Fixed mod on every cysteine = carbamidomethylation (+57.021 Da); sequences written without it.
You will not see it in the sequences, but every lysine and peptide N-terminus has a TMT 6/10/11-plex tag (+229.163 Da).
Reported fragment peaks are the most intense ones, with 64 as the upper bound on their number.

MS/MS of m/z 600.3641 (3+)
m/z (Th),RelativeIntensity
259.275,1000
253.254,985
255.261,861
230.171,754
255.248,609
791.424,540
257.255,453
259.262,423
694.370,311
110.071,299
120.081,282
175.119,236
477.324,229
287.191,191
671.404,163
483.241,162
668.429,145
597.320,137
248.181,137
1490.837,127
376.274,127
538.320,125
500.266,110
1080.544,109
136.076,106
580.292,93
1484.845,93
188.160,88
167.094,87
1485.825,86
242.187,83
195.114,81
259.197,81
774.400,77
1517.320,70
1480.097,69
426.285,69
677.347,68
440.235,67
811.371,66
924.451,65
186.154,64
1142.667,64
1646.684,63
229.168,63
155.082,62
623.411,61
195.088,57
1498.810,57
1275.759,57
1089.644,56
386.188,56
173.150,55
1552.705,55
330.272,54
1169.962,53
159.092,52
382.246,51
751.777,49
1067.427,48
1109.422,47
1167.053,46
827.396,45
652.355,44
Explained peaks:
y1 +R	175.119
y4 +PPM	500.266
y5 +P	597.320
y6 +P	694.370
y7 +P	791.424
b1 +G	287.191
b4 +PPG	538.320
y3-NH3	386.188
y4-NH3	483.241
y5-NH3	580.292
y6-NH3	677.347
y7-NH3	774.400
a1	259.197
whole tag	230.171
ID: GPPGLKPPPPPMR, 99%
Modified residues: only the fixed ones
Chemical formula: C78[13C]8H141N19[15N]2O18S
Theoretical neutral mass: 1798.0693 Da
Error: +0.6 ppm
Matched intensity: 26%
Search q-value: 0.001
Stretches of unproven order: P2-G4, L5-K6, P10-M12

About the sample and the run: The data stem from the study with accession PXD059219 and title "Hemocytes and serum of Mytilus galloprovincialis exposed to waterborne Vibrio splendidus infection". Taxon: Mytilus galloprovincialis. Experimental condition: run type: fraction series; material: hemocytes; tmt mix: 5 control and 5 Vibrio splendidus infected pools; fraction: high pH fraction 8. Proteins were cut into peptides with trypsin. Instrument for these spectra: LTQ Orbitrap Elite.